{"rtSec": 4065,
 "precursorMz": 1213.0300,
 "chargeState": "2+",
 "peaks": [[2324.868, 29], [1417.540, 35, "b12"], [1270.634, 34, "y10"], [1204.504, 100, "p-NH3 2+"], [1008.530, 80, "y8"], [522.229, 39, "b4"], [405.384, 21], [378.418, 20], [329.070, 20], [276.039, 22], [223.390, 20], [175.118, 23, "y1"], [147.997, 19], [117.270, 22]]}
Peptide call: RYSDESGNMDFDNFISC(+57.02)LVR
Estimated probability: 60%
Precursor neutral mass: 2424.045 Da

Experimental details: Sample organism: Homo sapiens. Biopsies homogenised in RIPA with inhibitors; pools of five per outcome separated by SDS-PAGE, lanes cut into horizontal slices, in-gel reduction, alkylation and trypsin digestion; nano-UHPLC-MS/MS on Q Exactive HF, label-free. Experimental condition: run type: fraction series; material: kidney cortex biopsy, pooled; fraction: gel slice 18. The proteins were cleaved with trypsin. Acquisition instrument: Q Exactive HF.